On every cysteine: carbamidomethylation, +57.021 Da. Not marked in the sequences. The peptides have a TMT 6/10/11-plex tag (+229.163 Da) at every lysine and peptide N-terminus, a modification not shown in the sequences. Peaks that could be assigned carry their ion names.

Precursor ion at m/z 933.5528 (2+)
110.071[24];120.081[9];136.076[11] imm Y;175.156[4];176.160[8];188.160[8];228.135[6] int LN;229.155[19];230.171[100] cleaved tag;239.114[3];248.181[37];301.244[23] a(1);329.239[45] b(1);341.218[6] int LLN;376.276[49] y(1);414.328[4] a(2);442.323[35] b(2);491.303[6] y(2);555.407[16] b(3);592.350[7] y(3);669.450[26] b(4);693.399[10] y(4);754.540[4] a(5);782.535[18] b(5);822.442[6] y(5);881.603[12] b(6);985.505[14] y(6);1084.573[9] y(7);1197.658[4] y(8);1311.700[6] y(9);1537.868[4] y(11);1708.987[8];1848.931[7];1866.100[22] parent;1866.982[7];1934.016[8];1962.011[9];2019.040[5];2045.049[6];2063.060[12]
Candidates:
1. VLLNLVYETTDK [almost certain, 99%]
Modified residues: only the fixed ones
Molecular formula: C80[13C]8H146N16[15N]2O25
Monoisotopic mass: 1865.0916 Da
Share of listed intensity explained: 72%
Backbone bonds with an ion: 11 of 11
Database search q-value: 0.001
From protein: Anterior gradient protein 2 homolog (AGR2, O95994)
Residues: 105-116
Order not shown by the fragments: none

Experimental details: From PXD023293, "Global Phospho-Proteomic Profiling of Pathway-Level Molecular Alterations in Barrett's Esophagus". Derived from Homo sapiens. The protease here was trypsin. Source instrument: Q Exactive HF-X. Fragment m/z values are singly charged equivalents where a charge could be assigned, and as recorded otherwise.